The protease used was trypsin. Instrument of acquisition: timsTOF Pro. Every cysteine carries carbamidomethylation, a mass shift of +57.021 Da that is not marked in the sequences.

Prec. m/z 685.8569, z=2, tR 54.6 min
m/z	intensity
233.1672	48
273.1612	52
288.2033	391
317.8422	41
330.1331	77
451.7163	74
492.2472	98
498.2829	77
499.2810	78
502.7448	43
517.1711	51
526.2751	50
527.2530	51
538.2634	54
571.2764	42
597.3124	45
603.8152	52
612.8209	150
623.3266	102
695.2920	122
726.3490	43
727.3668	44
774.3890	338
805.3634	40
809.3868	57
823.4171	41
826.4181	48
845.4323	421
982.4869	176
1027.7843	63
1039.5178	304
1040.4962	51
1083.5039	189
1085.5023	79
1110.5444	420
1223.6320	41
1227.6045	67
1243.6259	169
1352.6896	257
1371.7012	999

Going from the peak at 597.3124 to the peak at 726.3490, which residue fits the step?
Difference 129.0366, in line with glutamate (E) (residue mass 129.0426).

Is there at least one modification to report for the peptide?
Modifications to report: none.

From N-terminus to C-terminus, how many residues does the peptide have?
Length: 12 residues.

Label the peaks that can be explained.
288.20 y2, 774.39 y6, 845.43 y7, 982.49 y8, 1039.52 y9, 1110.54 y10, 1223.63 y11, 526.28 b5, 597.31 b6, 726.35 b7, 1083.50 b10, 499.28 y4-NH3, 603.82 y11-NH3^2, 233.17 a2, 498.28 a5

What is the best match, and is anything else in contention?
FLAGHAEELDLR
Chance of being right: 0.99

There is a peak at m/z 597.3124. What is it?
The m/z 597.3124 peak is b6, meaning the first 6 residues (FLAGHA), charge 1+.

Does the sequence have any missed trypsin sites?
No, none.

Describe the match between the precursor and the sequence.
By calculation the m/z is 685.8568, which means an error of +0.2 ppm.

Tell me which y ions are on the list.
y2, y6, y7, y8, y9, y10 and y11.